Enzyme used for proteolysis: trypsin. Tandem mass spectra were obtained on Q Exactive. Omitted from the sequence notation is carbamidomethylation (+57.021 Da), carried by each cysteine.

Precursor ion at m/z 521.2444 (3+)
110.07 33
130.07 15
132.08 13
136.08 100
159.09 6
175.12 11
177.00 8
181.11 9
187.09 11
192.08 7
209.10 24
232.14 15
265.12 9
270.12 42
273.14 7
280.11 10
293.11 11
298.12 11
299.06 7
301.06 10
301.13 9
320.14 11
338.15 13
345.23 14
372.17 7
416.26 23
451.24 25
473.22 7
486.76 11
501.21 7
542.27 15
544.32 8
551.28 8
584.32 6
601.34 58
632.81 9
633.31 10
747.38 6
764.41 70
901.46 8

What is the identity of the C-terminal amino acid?
Arginine (R).

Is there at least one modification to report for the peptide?
Yes, the peptide has cyclisation to pyroglutamate on the N-terminus.

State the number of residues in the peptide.
It has 13 residues.

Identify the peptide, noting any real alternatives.
  [Gln->pyro-Glu]-QWYEAHYGQAIGR [99%]

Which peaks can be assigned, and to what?
Imm-H at 110.07, Imm-Y at 136.08, Imm-W at 159.09, y_1 at 175.12, internal-AH-CO at 181.11, internal-AH at 209.10, y_2 at 232.14, internal-YE-CO at 265.12, a_2 at 270.12, internal-HY-CO at 273.14, b_2-H2O at 280.11, internal-YE at 293.11, b_2 at 298.12, internal-HY at 301.13, internal-EAH-H2O at 320.14, internal-EAH at 338.15, y_3 at 345.23, internal-AHY at 372.17, y_4 at 416.26, y_8²⁺ at 451.24, y_9²⁺ at 486.76, internal-YEAH at 501.21, y_10-H2O²⁺ at 542.27, y_5 at 544.32, y_10²⁺ at 551.28, y_6-NH3 at 584.32, y_6 at 601.34, y_11²⁺ at 632.81, y_11²⁺ M+1 at 633.31, y_7-NH3 at 747.38, y_7 at 764.41, y_8 at 901.46

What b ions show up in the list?
b2.

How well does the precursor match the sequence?
m/z calculated: 521.2443. Resulting error: +0.3 ppm.

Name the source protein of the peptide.
40S ribosomal protein S8 (FUG_LOCUS541995, A0A2H3FSS2, Gibberella zeae), residues 111 to 123.

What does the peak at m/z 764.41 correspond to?
m/z 764.41: y_7, the last 7 residues (YGQAIGR), charge 1+.